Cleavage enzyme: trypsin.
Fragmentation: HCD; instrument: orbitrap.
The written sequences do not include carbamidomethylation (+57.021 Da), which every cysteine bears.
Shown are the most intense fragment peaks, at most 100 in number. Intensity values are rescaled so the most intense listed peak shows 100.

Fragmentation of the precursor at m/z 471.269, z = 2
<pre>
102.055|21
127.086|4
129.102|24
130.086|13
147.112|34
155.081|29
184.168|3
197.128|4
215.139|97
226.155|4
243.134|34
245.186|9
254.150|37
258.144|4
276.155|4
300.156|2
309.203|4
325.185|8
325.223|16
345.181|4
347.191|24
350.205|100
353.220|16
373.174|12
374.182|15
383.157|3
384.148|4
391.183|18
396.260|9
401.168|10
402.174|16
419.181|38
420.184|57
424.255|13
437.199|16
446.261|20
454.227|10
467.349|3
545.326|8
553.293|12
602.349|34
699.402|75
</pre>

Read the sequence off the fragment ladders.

Charge 2+ and m/z 471.269 put the neutral mass of the precursor at 940.523 Da.

Reading from the C-terminal end, the y series starts at water plus a proton (19.018):
y1 147.112: +128.094 = K
y2 276.155: +129.043 = E
y3 347.191: +71.036 = A
y4 446.261: +99.070 = V
y5 545.326: +99.065 = V
y6 602.349: +57.023 = G
y7 699.402: +97.053 = P
Interval from the last y ion to the full peptide (MH+): 242.13 = a gap consistent with E + L/I, or K + N

Reading, N- to C-terminus: <gap 242.13>PGVVAEK (unresolved stretches are given as masses).

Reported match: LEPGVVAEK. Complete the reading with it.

- LE: calculated 242.127, observed 242.13
Peptide mass: 940.523 Da (calculated).

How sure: 0.99
Fragment ions: 147.112 y1 | 276.155 y2 | 347.191 y3 | 446.261 y4 | 545.326 y5 | 602.349 y6 | 699.402 y7 | 350.205 y7(2+) | 243.134 b2 | 129.102 y1-H2O | 130.086 y1-NH3 | 258.144 y2-H2O | 215.139 a2 | 127.086 internal-PG-CO | 155.081 internal-PG | 254.150 internal-PGV | 300.156 internal-VAE | 353.220 internal-PGVV | 424.255 internal-PGVVA | 553.293 internal-PGVVAE | 102.055 Imm-E